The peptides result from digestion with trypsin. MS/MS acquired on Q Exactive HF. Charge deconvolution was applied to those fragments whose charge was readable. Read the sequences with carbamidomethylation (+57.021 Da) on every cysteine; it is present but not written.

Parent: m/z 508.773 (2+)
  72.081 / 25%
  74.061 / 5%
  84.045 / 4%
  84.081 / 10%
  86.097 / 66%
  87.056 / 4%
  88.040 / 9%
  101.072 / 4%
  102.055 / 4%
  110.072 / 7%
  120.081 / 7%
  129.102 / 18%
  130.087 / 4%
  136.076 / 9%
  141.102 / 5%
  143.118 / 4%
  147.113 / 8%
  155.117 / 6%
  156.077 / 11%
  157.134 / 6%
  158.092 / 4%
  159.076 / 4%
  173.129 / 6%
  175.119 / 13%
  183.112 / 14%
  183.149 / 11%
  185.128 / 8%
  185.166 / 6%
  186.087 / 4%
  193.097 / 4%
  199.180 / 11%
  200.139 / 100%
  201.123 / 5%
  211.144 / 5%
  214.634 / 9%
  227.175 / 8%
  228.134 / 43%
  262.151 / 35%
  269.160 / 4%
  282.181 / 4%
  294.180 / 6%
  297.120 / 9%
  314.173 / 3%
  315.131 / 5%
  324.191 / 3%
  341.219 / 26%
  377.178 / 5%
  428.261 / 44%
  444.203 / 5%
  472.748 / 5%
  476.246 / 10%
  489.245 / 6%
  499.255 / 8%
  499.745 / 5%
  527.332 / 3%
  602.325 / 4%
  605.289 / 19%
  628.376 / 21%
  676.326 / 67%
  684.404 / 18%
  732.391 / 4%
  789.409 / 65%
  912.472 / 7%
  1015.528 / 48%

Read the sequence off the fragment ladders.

Precursor m/z 508.773 at 2+ works out to 1015.531 Da neutral mass.

Take water plus a proton (19.018) as the start and read the y series from the C-terminus:
y1 175.119: +156.101 = R
y2 262.151: +87.032 = S
y3 377.178: +115.027 = D
y4 476.246: +99.068 = V
y5 605.289: +129.043 = E
y6 676.326: +71.037 = A
y7 789.409: +113.083 = L/I
Intact peptide (MH+) less the final y ion: 227.13 = a gap consistent with A + R, or L/I + N, or Q + V

b ladder (N-terminus first), start = proton (1.007):
b2 228.134: +227.127 = a gap consistent with A + R, or L/I + N, or Q + V
b3 341.219: +113.085 = L/I

These singly charged ions give only part of the sequence: <227.127>LAEVDSR. Mass does not tell L from I, so L stands for either.

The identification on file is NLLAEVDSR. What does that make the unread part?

227.127 Da is NL, whose residues add up to 227.127.
Total: 1015.530 Da calculated, 1015.531 Da from the precursor.

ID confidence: 99%
Explained peaks: 200.139 is a(2) | 676.326 is y(6) | 86.097 is imm. L/I | 789.409 is y(7) | 228.134 is b(2) | 262.151 is y(2) | 341.219 is b(3) | 72.081 is imm. V | 605.289 is y(5) | 175.119 is y(1) | 199.180 is int. LL-CO | 476.246 is y(4) | 88.040 is imm. D | 227.175 is int. LL | 185.128 is int. LA | 157.134 is int. LA-CO | 377.178 is y(3) | 102.055 is imm. E | 87.056 is a(1) | 84.045 is imm. E-H2O | 158.092 is y(1)-NH3 | 314.173 is int. LAE | 324.191 is b(3)-NH3